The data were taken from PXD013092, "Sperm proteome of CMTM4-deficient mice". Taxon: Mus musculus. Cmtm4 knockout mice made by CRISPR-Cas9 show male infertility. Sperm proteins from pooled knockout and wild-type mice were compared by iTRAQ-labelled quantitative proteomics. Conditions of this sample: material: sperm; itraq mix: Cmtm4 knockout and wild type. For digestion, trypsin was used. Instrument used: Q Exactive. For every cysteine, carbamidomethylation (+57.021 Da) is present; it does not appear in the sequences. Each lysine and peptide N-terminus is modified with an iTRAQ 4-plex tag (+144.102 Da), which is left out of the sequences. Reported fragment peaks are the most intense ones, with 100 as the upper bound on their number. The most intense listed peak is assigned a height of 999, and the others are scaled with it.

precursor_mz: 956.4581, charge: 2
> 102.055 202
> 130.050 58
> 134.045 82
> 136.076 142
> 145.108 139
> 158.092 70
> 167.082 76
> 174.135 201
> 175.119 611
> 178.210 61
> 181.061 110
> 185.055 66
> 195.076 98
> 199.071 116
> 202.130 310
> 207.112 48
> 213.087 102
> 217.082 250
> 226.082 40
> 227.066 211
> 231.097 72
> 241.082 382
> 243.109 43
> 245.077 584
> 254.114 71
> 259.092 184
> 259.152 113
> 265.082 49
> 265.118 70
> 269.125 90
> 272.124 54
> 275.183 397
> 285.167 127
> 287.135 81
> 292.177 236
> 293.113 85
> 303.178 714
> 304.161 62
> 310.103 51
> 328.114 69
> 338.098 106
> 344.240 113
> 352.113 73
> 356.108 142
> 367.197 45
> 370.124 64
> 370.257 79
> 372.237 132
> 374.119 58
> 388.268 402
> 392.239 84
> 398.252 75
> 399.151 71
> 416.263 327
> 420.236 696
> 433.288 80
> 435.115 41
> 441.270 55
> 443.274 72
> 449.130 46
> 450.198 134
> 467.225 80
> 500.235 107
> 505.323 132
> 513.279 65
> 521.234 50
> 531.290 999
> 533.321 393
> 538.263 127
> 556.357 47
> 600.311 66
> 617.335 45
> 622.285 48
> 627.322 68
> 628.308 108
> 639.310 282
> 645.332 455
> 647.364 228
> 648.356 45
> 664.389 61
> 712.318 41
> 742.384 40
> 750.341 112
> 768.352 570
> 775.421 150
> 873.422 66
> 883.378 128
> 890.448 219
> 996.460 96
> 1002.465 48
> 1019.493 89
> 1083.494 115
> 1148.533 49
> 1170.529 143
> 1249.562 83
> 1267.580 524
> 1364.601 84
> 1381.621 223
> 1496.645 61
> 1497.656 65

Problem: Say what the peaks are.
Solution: 175.119 [y1 +R], 304.161 [y2 +E], 467.225 [y3 +Y], 538.263 [y4 +A], 639.310 [y5 +T], 768.352 [y6 +E], 883.378 [y7 +D], 996.460 [y8 +L], 1083.494 [y9 +S], 1170.529 [y10 +S], 1267.580 [y11 +P], 1381.621 [y12 +N], 1496.645 [y13 +D], 202.130 [b1 +G], 303.178 [b2 +T], 416.263 [b3 +L], 531.290 [b4 +D], 645.332 [b5 +N], 742.384 [b6 +P], 158.092 [y1-NH3], 287.135 [y2-NH3], 450.198 [y3-NH3], 521.234 [y4-NH3], 622.285 [y5-NH3], 750.341 [y6-H2O], 1249.562 [y11-H2O], 1364.601 [y12-NH3], 285.167 [b2-H2O], 398.252 [b3-H2O], 513.279 [b4-H2O], 627.322 [b5-H2O], 628.308 [b5-NH3], 174.135 [a1], 275.183 [a2], 388.268 [a3], 617.335 [a5], 213.087 [internal ET-H2O], 217.082 [internal DE-CO], 227.066 [internal DE-H2O], 231.097 [internal ET], 245.077 [internal DE], 254.114 [internal PSS-H2O], 265.118 [internal YE-CO], 272.124 [internal PSS], 293.113 [internal YE], 500.235 [internal PSSLD], 102.055 [imm E], 136.076 [imm Y], 145.108 [cleaved tag], 1497.656 [y13 iso1]

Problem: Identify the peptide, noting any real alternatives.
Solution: GTLDNPSSLDETAYER (99%)

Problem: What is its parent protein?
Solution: Frataxin, mitochondrial (Fxn, O35943), residues 79 to 94.

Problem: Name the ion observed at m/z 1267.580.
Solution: m/z 1267.580: y11, the last 11 residues (PSSLDETAYER), charge 1+.